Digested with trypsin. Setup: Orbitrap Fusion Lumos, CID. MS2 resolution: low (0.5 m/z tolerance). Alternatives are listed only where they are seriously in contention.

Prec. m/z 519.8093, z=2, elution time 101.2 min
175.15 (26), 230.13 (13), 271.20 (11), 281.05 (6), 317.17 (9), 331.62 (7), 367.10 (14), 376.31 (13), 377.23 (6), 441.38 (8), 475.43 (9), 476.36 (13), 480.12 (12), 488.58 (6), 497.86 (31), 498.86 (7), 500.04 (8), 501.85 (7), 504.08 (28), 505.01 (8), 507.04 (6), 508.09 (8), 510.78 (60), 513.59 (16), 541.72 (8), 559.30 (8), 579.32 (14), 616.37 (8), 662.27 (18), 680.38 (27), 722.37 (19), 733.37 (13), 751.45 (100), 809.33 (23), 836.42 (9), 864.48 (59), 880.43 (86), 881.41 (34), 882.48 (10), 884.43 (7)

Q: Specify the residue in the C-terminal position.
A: Arginine (R)

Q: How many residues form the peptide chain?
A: The peptide has 7 residues.

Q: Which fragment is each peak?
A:
ion	m/z
y1	175.15
y2-17 or y5-18(2+)	271.20
b1	317.17
b2	480.12
p-18(2+)	510.78
y5	559.30
b3	579.32
b4-18	662.27
b4	680.38
y6	722.37
b5-18	733.37
b5	751.45
b6	864.48

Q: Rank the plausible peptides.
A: (+229.16)-SYVTAIR
Match confidence: 99%

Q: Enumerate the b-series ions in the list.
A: b1, b2, b3, b4, b5 and b6.

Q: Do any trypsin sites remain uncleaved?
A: No.

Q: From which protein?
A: Serotransferrin (Tf, P12346), residues 337 to 343 (other genes whose proteins hold it: 1).

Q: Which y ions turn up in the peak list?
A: y1, y5 and y6.